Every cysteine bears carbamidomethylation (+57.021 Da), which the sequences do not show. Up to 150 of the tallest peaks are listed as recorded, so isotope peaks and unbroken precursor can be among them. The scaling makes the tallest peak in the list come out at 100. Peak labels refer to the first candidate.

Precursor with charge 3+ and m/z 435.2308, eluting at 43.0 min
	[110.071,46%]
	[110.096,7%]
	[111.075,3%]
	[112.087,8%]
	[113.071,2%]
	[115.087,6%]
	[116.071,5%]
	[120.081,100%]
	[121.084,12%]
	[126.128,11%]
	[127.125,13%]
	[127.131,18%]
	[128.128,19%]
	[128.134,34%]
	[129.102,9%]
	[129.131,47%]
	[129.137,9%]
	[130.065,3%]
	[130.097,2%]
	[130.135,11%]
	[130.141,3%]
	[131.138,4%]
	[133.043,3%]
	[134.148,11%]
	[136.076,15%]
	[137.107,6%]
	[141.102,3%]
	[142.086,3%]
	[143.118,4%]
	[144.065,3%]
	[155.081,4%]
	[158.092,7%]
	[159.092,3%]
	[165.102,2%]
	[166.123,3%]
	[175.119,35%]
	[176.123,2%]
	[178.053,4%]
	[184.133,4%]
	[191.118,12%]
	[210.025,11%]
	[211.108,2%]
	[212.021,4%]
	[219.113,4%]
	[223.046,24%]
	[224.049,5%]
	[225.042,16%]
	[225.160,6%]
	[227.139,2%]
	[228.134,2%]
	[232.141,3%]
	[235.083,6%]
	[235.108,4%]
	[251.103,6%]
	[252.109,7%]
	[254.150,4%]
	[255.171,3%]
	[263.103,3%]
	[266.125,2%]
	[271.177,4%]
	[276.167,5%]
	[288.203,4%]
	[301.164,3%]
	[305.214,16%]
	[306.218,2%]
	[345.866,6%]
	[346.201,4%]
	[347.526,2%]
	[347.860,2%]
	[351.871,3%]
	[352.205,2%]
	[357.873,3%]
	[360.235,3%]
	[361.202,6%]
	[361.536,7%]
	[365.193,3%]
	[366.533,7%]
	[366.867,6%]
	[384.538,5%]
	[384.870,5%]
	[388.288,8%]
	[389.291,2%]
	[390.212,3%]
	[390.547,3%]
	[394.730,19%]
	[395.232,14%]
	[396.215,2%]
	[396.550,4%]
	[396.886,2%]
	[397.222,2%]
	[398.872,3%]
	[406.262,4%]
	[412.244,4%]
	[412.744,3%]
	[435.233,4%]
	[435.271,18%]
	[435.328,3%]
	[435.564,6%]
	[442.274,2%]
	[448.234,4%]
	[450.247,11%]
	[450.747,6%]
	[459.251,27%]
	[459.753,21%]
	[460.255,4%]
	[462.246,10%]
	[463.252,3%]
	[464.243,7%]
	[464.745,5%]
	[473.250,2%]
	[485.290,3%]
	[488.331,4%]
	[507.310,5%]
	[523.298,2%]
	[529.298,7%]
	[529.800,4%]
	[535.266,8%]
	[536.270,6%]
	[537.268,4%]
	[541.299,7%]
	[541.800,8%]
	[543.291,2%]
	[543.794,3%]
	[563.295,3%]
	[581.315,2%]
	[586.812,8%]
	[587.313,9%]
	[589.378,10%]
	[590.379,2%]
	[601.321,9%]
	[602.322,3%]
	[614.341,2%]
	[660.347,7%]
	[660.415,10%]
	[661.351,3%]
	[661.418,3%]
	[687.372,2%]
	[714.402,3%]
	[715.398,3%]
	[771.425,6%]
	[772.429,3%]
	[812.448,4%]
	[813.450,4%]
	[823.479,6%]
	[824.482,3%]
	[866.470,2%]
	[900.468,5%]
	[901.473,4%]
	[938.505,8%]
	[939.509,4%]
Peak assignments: {"175.119": "y1 +R", "232.141": "y2 +G", "360.235": "y3 +K", "488.331": "y4 +K", "589.378": "y5 +T", "660.415": "y6 +A", "823.479": "y7 +Y", "412.244": "y7^2", "938.505": "y8 +D", "543.291": "y9^2 +F", "219.113": "b2 +FA", "158.092": "y1-NH3", "191.118": "a2", "435.233": "p^3", "112.087": "R-NH3 immonium", "120.081": "F immonium", "136.076": "Y immonium", "121.084": "F immonium M+1", "176.123": "y1 M+1", "412.744": "y7^2 M+1", "435.564": "p^3 M+1", "543.794": "y9^2 M+1", "590.379": "y5 M+1", "661.418": "y6 M+1", "824.482": "y7 M+1", "939.509": "y8 M+1"}
Peptide call: FAFDYATKKGR
Confidence: high
PTMs: none | Molecular formula: C61H90N16O16 | Precursor mass error: -1.1 ppm | Matched intensity: 25% | Cleavages seen: 9 of 10 | Protein match: Isocitrate dehydrogenase [NAD] subunit, mitochondrial (Idh3b, Q91VA7) | Position in protein: 199-209 | Species: Mus musculus | Observed mass: 1302.671 Da

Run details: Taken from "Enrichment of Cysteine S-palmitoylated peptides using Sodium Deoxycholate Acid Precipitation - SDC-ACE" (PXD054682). Species listed for the study: Acyrthosiphon pisum and Mus musculus. Recorded for this sample: material: tissue membrane protein fraction (pooled TMT mix of six tissues); tmt channels: kidney, heart, brain, liver, brown adipose tissue, white adipose tissue (2 replicates each), tissue mixture; extract: SDC-ACE enriched de-palmitoylated peptides; method: TMTpro labelling, high pH RP fractionation, Orbitrap Exploris 480, HCD; fraction: high pH fraction 02. Cleaved with trypsin. Fragmentation used: HCD.